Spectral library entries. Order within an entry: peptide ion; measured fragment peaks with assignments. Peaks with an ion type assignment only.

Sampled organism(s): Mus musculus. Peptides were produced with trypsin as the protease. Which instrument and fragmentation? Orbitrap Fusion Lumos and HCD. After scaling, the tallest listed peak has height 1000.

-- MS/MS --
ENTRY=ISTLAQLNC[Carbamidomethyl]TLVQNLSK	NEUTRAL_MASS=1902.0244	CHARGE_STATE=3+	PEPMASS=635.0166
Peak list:
[101.071 363] imm. Q|[129.102 382] y1-H2O|[130.086 73] y1-NH3|[133.043 237] imm. C(cam)|[147.113 306] y1
[173.128 395] a2|[183.112 100] b2-H2O|[185.130 65] internal-LA|[187.144 275] internal-TL-CO|[197.128 132] internal-TL-H2O
[200.103 264] internal-AQ|[201.123 536] b2|[215.139 281] internal-TL|[228.134 369] internal-LN|[234.144 504] y2
[243.109 103] internal-QN|[275.079 67] internal-NC[Carbamidomethyl]|[284.160 641] b3-H2O|[302.170 209] b3|[313.187 278] internal-LAQ
[347.230 100] y3|[356.193 131] internal-QLN|[373.207 291] internal-STLA|[397.247 73] b4-H2O|[415.251 65] b4
[461.274 398] y4|[486.293 167] b5|[572.303 363] y5-NH3|[589.329 723] y5|[614.344 80] b6
[688.398 1000] y6|[801.480 582] y7|[902.535 404] y8|[1062.558 87] y9|[1176.604 101] y10
Certainty: 99%

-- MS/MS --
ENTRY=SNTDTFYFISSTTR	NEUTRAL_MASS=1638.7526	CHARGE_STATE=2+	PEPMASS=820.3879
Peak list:
[120.081 274] imm. F|[136.076 504] imm. Y|[175.118 102] y1|[202.082 702] b2|[216.098 74] internal-NT
[217.082 134] internal-TD|[303.128 107] b3|[400.141 89] b4-H2O|[464.244 118] y4|[551.282 465] y5
[664.359 493] y6|[811.441 542] y7|[974.491 1000] y8|[1121.569 574] y9|[1222.598 268] y10
[1223.604 290] y10 M+1|[1337.616 157] y11
Certainty: 90%

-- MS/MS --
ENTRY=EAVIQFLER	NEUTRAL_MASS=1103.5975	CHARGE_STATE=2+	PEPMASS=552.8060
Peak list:
[101.071 181] imm. Q|[102.055 114] a1|[120.081 444] imm. F|[143.118 77] internal-AV-CO|[171.112 55] internal-AV
[173.092 324] a2|[175.119 411] y1|[183.076 285] b2-H2O|[185.164 195] internal-VI-CO|[201.087 827] b2
[213.160 59] internal-VI|[233.163 323] internal-FL-CO|[242.149 194] internal-IQ|[261.160 477] internal-FL|[282.144 177] b3-H2O
[300.155 293] b3|[395.229 81] b4-H2O|[403.232 58] y6^2|[417.246 77] y3|[564.314 771] y4
[674.358 205] y5-H2O|[675.345 233] y5-NH3|[692.371 1000] y5|[805.454 794] y6|[904.517 236] y7
Certainty: 99%

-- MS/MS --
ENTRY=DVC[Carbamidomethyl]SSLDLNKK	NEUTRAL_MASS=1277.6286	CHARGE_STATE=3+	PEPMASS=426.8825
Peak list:
[129.102 402] y1-H2O|[130.086 107] y1-NH3|[133.043 243] imm. C(cam)|[147.113 146] y1|[173.129 38] internal-SL-CO
[187.107 1000] a2|[201.124 69] internal-SL|[215.102 114] b2|[220.074 120] internal-C[Carbamidomethyl]S-CO|[229.117 34] internal-LD
[243.146 24] internal-NK|[248.069 48] internal-C[Carbamidomethyl]S|[251.671 22] y4^2|[275.208 44] y2|[316.150 24] internal-SLD
[317.092 42] internal-C[Carbamidomethyl]SS-H2O|[335.100 42] internal-C[Carbamidomethyl]SS|[389.247 80] y3|[409.241 26] y7^2|[452.760 87] y8^2
[502.332 45] y4|[524.266 51] y9-NH3^2|[532.775 170] y9^2|[617.359 131] y5|[730.442 34] y6
[817.473 133] y7|[904.499 41] y8
Certainty: 99%